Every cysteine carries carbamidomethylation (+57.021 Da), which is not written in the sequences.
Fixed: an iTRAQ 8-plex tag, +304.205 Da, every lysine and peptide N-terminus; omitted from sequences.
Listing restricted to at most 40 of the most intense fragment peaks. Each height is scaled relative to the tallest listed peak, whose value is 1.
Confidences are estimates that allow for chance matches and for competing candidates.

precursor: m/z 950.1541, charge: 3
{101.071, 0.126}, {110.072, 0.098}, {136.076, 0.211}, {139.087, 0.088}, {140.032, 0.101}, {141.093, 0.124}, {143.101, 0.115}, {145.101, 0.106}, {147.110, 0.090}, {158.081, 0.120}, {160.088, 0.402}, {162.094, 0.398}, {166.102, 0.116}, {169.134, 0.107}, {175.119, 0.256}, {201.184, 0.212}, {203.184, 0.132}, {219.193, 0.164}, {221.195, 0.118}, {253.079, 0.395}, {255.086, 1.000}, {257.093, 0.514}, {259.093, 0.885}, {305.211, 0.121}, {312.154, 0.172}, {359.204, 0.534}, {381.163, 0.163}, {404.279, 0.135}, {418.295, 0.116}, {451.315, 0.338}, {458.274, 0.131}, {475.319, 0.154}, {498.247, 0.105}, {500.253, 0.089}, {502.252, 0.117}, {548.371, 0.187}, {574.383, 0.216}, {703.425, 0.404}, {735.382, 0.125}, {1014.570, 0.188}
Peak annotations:
m/z 175.119: y1
m/z 359.204: y3
m/z 458.274: y4
m/z 735.382: y6
m/z 475.319: b2
m/z 574.383: b3
m/z 703.425: b4
m/z 1014.570: b7
m/z 312.154: int(PVD)
m/z 101.071: imm. Q
m/z 136.076: imm. Y
m/z 305.211: intact tag
What it could be:
* GLVEPVDVVDNADGTQTVNYVPSR (good)
PTMs: only the fixed ones
Formula: C116[13C]7H198N33[15N]O43
Theoretical neutral mass: 2847.4557 Da
Error: -5.3 ppm
Protein match: Filamin-A (FLNA, P21333)
Species: Homo sapiens

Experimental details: The sample analysed here came from Homo sapiens. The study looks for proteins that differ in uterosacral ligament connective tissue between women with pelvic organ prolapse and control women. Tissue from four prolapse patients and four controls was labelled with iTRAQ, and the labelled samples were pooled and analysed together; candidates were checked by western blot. Sample conditions: material: uterosacral ligament connective tissue. The digestion used trypsin. Instrument = Q Exactive.